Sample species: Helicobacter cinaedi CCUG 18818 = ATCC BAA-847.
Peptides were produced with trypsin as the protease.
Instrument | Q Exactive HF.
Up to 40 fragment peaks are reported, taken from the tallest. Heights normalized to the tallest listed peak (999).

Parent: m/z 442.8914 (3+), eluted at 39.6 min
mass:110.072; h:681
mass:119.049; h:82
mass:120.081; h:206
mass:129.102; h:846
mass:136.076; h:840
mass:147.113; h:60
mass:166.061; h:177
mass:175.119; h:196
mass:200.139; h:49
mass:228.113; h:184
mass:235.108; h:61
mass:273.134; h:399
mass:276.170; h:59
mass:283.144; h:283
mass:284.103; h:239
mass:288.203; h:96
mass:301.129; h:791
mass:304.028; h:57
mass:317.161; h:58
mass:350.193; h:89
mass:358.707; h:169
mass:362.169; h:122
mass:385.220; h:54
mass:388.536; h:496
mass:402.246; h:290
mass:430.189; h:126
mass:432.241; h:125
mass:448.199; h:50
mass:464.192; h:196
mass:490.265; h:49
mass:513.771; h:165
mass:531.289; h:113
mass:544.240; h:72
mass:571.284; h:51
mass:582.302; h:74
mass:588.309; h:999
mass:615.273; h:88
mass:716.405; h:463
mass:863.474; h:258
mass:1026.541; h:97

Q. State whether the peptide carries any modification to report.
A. Nope.

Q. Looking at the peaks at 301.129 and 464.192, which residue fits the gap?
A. The spacing comes out at 163.063. That corresponds to tyrosine (Y), residue mass 163.063.

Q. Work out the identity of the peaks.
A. 588.309 [y5], 136.076 [Y immonium], 301.129 [b2], 110.072 [H immonium], 388.536 [y9³⁺], 716.405 [y6], 273.134 [a2], 402.246 [y3], 863.474 [y7], 120.081 [F immonium], 175.119 [y1], 464.192 [b3], 358.707 [y6²⁺], 513.771 [y8²⁺], 432.241 [y7²⁺], 531.289 [y4], 1026.541 [y8], 288.203 [y2], 350.193 [y6-NH3²⁺], 582.302 [y9²⁺], 276.170 [internal FK], 385.220 [y3-NH3], 571.284 [y5-NH3], 448.199 [internal HYF]

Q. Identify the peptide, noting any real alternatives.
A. YHYFKGENIR [0.99]